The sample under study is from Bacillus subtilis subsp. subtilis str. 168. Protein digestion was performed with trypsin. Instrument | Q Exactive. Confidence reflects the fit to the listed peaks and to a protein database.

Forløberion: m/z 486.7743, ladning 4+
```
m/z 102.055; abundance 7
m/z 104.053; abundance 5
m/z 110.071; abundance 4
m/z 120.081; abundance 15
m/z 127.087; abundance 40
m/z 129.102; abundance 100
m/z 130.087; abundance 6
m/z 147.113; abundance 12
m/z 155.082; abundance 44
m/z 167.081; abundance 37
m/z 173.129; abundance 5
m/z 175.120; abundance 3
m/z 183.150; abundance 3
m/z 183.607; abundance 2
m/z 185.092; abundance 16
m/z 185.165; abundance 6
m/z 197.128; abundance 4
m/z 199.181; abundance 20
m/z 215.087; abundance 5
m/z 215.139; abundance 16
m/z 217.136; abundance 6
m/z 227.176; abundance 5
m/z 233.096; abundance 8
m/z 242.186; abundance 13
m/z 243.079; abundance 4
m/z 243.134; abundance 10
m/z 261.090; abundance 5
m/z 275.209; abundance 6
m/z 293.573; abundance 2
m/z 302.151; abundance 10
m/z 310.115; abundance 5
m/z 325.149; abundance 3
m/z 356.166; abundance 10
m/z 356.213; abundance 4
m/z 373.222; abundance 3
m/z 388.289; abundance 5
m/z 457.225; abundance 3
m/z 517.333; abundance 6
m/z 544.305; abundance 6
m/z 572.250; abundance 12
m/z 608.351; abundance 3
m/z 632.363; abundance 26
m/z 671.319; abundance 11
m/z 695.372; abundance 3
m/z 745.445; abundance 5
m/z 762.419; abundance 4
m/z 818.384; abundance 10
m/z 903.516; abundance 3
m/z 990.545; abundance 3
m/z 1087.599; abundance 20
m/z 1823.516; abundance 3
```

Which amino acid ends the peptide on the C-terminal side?
Lysine (K)

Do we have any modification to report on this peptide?
Nope.

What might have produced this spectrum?
EMLLELKPSASIDEIKK (confident, 99%)

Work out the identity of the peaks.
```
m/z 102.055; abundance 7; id a1
m/z 104.053; abundance 5; id Imm-M
m/z 110.071; abundance 4; id none
m/z 120.081; abundance 15; id none
m/z 127.087; abundance 40; id none
m/z 129.102; abundance 100; id y1-H2O
m/z 130.087; abundance 6; id y1-NH3
m/z 147.113; abundance 12; id y1
m/z 155.082; abundance 44; id none
m/z 167.081; abundance 37; id none
m/z 173.129; abundance 5; id none
m/z 175.120; abundance 3; id none
m/z 183.150; abundance 3; id none
m/z 183.607; abundance 2; id none
m/z 185.092; abundance 16; id none
m/z 185.165; abundance 6; id none
m/z 197.128; abundance 4; id none
m/z 199.181; abundance 20; id none
m/z 215.087; abundance 5; id none
m/z 215.139; abundance 16; id none
m/z 217.136; abundance 6; id none
m/z 227.176; abundance 5; id none
m/z 233.096; abundance 8; id a2
m/z 242.186; abundance 13; id none
m/z 243.079; abundance 4; id b2-H2O
m/z 243.134; abundance 10; id none
m/z 261.090; abundance 5; id b2
m/z 275.209; abundance 6; id y2
m/z 293.573; abundance 2; id none
m/z 302.151; abundance 10; id none
m/z 310.115; abundance 5; id none
m/z 325.149; abundance 3; id none
m/z 356.166; abundance 10; id b3-H2O
m/z 356.213; abundance 4; id none
m/z 373.222; abundance 3; id y6^2
m/z 388.289; abundance 5; id y3
m/z 457.225; abundance 3; id none
m/z 517.333; abundance 6; id y4
m/z 544.305; abundance 6; id y10^2
m/z 572.250; abundance 12; id none
m/z 608.351; abundance 3; id y11^2
m/z 632.363; abundance 26; id y5
m/z 671.319; abundance 11; id none
m/z 695.372; abundance 3; id none
m/z 745.445; abundance 5; id y6
m/z 762.419; abundance 4; id none
m/z 818.384; abundance 10; id none
m/z 903.516; abundance 3; id y8
m/z 990.545; abundance 3; id y9
m/z 1087.599; abundance 20; id y10
m/z 1823.516; abundance 3; id none
```

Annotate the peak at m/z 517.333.
At m/z 517.333: y4, corresponding to the last 4 residues (EIKK), charge 1+.

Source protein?
Putative endonuclease MutS2 (mutSB, P94545), residues 29 to 45.

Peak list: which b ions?
b2.